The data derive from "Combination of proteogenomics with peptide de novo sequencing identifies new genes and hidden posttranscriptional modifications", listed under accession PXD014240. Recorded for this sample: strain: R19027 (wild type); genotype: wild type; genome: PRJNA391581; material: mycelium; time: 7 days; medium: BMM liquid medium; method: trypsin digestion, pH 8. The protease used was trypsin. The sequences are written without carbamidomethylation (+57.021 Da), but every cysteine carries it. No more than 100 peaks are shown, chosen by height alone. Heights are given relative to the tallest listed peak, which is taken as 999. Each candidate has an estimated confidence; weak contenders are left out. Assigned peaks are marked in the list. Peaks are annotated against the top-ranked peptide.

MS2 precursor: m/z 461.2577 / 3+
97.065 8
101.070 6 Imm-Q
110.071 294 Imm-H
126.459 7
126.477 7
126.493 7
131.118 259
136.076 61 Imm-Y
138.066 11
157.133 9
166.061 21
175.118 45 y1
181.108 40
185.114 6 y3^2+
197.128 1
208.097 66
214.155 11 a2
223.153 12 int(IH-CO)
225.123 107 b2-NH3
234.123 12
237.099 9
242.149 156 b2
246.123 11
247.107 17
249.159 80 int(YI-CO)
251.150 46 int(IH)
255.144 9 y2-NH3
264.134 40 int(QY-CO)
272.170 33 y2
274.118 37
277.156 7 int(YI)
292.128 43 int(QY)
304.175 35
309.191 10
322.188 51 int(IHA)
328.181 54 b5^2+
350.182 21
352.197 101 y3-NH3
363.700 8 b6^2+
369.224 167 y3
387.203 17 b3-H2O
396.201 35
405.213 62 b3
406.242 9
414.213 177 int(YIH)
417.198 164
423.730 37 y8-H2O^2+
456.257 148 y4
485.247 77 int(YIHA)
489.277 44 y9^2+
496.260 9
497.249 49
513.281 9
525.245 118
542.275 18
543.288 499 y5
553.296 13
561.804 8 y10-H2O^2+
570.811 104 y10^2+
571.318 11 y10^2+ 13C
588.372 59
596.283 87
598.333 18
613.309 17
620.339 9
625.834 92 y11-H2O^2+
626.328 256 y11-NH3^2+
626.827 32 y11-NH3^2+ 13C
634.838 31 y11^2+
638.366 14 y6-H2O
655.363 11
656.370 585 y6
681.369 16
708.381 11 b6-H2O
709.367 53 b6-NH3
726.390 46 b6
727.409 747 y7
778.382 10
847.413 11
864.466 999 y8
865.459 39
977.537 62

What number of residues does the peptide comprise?
A total of 12 residues.

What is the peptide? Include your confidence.
LQYIHALSSPPR (99%)

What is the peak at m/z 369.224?
The peak at m/z 369.224 is assigned to y3, which represents the last 3 residues (PPR), charge 1+.

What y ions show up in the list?
y1, y2, y3, y4, y5, y6, y7, y8, y9, y10 and y11.

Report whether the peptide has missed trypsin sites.
No missed cleavages.

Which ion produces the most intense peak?
At m/z 864.466 the ion is y8, which denotes the last 8 residues (HALSSPPR), charge 1+.